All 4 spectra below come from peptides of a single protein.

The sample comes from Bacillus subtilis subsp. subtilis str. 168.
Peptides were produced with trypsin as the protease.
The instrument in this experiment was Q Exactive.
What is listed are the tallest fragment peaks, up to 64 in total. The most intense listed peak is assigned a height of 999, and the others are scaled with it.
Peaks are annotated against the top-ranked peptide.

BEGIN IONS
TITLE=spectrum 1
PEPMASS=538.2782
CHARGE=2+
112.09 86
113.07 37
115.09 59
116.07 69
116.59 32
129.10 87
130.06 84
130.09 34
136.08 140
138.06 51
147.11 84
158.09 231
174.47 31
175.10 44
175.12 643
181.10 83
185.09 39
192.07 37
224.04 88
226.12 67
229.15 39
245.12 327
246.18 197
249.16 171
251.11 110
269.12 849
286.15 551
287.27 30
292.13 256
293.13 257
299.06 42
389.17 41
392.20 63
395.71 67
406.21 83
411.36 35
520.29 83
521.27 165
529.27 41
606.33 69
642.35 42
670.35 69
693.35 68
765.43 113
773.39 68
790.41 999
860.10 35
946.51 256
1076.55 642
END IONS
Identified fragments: 112.09 = imm R-NH3, 158.09 = y1-NH3, 175.12 = y1, 185.09 = internal PS, 245.12 = y2-NH3, 269.12 = b2-NH3, 286.15 = b2, 389.17 = y4-NH3, 395.71 = y8++, 406.21 = y4, 529.27 = precursor-H2O++, 606.33 = y6, 670.35 = b6, 693.35 = y7, 773.39 = y8-NH3, 790.41 = y8, 946.51 = y9
Putative peptide: ERPSSISGSR
Probability: 99%

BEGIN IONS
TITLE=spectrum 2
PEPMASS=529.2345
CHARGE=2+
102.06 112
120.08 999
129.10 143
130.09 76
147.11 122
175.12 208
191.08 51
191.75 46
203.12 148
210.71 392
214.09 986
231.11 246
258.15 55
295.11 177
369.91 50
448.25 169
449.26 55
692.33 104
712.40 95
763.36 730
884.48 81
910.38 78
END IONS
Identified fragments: 102.06 = imm E, 120.08 = imm F, 175.12 = y1, 231.11 = b2-CH4SO, 295.11 = b2, 448.25 = y4, 692.33 = y6, 763.36 = y7, 910.38 = y8
Putative peptide: FM(+15.99)AEDSSVR
Probability: 99%

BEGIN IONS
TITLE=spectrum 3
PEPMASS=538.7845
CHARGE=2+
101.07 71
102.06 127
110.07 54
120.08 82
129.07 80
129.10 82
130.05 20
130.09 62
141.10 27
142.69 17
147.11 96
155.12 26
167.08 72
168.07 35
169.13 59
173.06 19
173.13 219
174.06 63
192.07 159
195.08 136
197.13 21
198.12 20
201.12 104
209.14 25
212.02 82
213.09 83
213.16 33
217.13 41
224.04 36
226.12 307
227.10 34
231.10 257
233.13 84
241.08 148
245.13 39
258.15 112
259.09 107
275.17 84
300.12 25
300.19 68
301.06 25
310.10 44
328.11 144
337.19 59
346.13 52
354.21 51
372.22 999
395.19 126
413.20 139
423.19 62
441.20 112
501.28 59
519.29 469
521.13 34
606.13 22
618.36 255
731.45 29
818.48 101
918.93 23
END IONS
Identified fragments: 101.07 = imm Q, 102.06 = a1, 120.08 = imm F, 129.10 = y1-H2O, 130.09 = y1-NH3, 147.11 = y1, 173.13 = internal SL-CO, 198.12 = internal PQ-CO, 201.12 = internal SL, 213.16 = internal LV, 217.13 = internal FP-CO, 226.12 = internal PQ, 231.10 = a2, 241.08 = b2-H2O, 245.13 = internal FP, 258.15 = y2-NH3, 259.09 = b2, 275.17 = y2, 300.19 = internal SLV, 328.11 = b3-H2O, 346.13 = b3, 354.21 = y3-H2O, 372.22 = y3, 441.20 = b4-H2O, 501.28 = y4-H2O, 519.29 = y4, 618.36 = y5, 731.45 = y6, 818.48 = y7
Putative peptide: EESLVFPQK
Probability: 99%

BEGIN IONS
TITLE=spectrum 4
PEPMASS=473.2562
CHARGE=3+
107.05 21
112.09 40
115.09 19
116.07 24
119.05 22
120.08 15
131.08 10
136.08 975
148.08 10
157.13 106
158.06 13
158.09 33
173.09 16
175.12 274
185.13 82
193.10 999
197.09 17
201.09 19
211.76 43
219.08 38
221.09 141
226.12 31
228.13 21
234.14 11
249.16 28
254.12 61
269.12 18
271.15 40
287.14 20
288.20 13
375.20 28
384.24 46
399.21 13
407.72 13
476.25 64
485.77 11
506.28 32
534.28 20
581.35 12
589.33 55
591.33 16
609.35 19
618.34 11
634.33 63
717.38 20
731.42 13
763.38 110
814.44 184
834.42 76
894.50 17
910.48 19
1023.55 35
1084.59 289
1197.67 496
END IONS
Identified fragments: 112.09 = imm R-NH3, 136.08 = imm Y, 158.09 = y1-NH3, 173.09 = internal TA, 175.12 = y1, 193.10 = a2, 201.09 = internal AE, 221.09 = b2, 226.12 = internal PQ, 228.13 = internal LN, 271.15 = internal NR, 287.14 = y2-NH3, 375.20 = y3, 384.24 = internal LNR, 399.21 = y7-NH3++, 407.72 = y7++, 476.25 = y4, 485.77 = y8++, 534.28 = y9-NH3++, 589.33 = y5, 814.44 = y7, 1084.59 = y9, 1197.67 = y10
Putative peptide: GYLNRPQLTAER
Probability: 99%

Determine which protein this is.
Surfactin synthase subunit 2 (srfAB, Q04747).